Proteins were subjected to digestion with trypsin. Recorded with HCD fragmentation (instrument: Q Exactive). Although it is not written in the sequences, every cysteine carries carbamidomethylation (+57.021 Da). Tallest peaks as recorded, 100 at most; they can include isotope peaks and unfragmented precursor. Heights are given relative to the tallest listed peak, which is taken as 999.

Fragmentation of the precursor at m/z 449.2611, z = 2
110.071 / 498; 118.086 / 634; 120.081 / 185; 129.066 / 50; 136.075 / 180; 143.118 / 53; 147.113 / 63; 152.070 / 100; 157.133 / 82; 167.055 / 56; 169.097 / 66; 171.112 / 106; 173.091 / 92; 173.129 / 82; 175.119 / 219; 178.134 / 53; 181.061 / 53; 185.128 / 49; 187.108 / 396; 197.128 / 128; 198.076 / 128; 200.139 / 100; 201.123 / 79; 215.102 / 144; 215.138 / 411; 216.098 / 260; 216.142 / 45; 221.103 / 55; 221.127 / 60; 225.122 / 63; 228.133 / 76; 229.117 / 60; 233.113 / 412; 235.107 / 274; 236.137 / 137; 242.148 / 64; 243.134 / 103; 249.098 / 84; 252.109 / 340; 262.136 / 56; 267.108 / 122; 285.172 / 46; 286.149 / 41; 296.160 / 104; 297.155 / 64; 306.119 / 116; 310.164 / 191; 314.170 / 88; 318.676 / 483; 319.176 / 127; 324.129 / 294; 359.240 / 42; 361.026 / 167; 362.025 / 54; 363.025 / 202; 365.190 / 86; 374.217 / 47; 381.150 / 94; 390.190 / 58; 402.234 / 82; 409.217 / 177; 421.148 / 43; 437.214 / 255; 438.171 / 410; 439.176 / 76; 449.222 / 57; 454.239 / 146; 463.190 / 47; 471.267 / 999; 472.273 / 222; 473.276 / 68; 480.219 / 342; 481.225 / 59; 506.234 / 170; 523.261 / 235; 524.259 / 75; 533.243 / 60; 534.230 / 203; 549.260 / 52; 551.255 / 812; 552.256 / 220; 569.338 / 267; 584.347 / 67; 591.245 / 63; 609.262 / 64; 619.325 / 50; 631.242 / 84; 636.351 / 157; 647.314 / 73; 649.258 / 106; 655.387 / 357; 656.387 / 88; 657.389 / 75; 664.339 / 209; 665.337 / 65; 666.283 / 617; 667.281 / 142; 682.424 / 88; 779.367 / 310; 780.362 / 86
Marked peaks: 175.119 [y1], 215.138 [a2], 216.142 [a2 isotope], 225.122 [b2-H2O], 236.137 [y4 2+], 243.134 [b2], 286.149 [y2-NH3], 296.160 [b3-H2O], 314.170 [b3], 374.217 [y3], 454.239 [y4-NH3], 471.267 [y4], 472.273 [y4 isotope], 473.276 [y4 2nd isotope], 584.347 [y5], 655.387 [y6], 656.387 [y6 isotope], 657.389 [y6 2nd isotope]
Suggested sequence: EIAIPAQR (0.95)
Mods: none
Precursor error: -0.4 ppm
Intensity explained: 20%
Bonds covered: 5 of 7
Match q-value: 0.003
Observed mass: 896.508 Da
Order not fixed by the main ion series: E1-I2, A6-Q7